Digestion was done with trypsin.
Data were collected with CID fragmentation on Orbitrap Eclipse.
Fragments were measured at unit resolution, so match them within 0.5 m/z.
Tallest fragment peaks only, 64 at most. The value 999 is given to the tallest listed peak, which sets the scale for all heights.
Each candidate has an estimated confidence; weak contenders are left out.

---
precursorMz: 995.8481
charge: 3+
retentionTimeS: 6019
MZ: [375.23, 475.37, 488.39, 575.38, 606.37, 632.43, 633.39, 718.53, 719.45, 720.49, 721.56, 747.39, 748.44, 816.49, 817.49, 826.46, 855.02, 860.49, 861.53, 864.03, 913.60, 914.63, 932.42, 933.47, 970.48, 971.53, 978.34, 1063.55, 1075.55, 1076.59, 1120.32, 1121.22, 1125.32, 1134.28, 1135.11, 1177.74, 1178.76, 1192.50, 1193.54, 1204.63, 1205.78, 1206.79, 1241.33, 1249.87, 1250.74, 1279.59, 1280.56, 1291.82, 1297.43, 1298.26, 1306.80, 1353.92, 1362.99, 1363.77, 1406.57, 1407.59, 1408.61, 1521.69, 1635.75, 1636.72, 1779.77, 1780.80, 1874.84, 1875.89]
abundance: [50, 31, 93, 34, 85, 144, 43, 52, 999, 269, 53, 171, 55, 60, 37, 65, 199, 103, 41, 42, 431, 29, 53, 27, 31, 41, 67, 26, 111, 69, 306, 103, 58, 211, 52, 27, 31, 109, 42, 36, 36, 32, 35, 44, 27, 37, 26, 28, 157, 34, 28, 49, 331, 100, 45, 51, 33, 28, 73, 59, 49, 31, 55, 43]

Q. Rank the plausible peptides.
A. [+304.2071]-GLMLPPPPALEDDMESQLDGSLISR
Reliability: 0.99

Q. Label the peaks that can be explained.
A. 375.23 y3 | 475.37 b2 | 488.39 y4 | 575.38 y5 | 606.37 b3 | 632.43 y6 | 633.39 y6 M+1 | 719.45 b4 | 720.49 b4 M+1 | 747.39 y7 | 748.44 y7 M+1 | 816.49 b5 | 817.49 b5 M+1 | 860.49 y8 | 861.53 y8 M+1 | 913.60 b6 | 914.63 b6 M+1 | 970.48 y9-H2O | 971.53 y9-NH3 | 1063.55 b17 2+ | 1075.55 y10 | 1120.32 b18 2+ | 1134.28 y21 2+ | 1177.74 b19 2+ | 1178.76 b9 | 1204.63 y11 | 1291.82 b10 | 1297.43 b22-H2O 2+ | 1362.99 b23 2+

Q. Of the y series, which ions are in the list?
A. y3, y4, y5, y6, y7, y8, y10, y11 and y21.

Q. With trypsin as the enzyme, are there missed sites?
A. None were missed.

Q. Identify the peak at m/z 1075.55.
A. The peak at m/z 1075.55 belongs to y10, i.e. the last 10 residues (SQLDGSLISR), charge 1+.

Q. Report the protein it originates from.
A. Isoform Alpha of Nectin-2 (NECTIN2, Q92692-2), residues 450 to 474.